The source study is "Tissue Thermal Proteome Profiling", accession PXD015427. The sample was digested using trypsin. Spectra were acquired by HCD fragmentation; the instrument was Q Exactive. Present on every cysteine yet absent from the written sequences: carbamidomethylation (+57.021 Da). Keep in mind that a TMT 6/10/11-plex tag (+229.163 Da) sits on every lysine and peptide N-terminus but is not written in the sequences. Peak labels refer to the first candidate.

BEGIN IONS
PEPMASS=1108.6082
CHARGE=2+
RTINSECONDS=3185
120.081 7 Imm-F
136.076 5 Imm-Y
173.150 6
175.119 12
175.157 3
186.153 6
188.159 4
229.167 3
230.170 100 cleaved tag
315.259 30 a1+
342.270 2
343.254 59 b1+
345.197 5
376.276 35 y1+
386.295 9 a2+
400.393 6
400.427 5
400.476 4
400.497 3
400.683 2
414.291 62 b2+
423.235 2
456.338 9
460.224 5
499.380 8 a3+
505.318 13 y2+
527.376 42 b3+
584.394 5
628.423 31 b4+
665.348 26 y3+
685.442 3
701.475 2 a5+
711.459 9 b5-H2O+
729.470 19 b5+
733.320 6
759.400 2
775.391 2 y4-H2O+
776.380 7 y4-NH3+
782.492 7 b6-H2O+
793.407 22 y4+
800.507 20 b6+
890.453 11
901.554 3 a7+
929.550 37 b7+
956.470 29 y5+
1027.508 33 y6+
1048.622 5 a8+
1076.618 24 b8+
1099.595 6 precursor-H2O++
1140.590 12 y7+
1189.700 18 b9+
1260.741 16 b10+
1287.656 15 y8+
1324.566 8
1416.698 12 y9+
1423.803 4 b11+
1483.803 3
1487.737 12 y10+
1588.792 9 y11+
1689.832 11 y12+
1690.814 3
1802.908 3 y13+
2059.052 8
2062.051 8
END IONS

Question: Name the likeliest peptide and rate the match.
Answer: LALTTAEFLAYQCEK
Probability correct: 99%
Other candidates: none in contention

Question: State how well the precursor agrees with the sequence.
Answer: Calculated m/z 1108.6055 implies an error of +2.4 ppm.

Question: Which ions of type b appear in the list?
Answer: b1, b2, b3, b4, b5, b6, b7, b8, b9, b10 and b11.